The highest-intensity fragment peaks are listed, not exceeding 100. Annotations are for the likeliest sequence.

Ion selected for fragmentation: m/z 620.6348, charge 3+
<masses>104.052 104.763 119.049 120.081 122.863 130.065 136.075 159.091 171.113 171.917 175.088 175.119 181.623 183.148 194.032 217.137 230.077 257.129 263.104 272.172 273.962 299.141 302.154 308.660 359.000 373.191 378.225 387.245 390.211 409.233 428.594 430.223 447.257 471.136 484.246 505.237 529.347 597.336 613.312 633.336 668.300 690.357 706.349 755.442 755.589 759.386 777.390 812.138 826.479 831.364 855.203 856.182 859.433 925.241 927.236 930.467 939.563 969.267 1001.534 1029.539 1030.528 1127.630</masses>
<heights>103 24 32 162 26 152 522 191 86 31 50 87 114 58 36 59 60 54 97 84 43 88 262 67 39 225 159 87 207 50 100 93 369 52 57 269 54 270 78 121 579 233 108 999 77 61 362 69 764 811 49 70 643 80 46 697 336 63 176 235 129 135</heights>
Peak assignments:
m/z 175.119: y1
m/z 390.211: y3
m/z 505.237: y4
m/z 668.300: y5
m/z 831.364: y6
m/z 597.336: b5
m/z 859.433: b7
m/z 430.223: b7^2
m/z 930.467: b8
m/z 1029.539: b9
m/z 171.113: internal AV
m/z 230.077: internal DN
m/z 263.104: internal FD
m/z 120.081: imm. F
m/z 136.075: imm. Y
Top hit: RPETIFDAVYYDNTR (firm, 99%)
Mods: none
Monoisotopic mass: 1858.8850 Da
Precursor neutral mass: 1858.883 Da
Order taken from the database: R1-I5, F6-D7, N13-T14

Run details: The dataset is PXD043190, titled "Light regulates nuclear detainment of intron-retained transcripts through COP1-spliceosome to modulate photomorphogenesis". This sample is of Arabidopsis thaliana origin. Sample details: genotype: DCS3 overexpression (HA tag); treatment: immunoprecipitation bait DCS3 (HA tag). Proteins were subjected to digestion with trypsin. Precursors were fragmented using HCD; instrument: Orbitrap Fusion.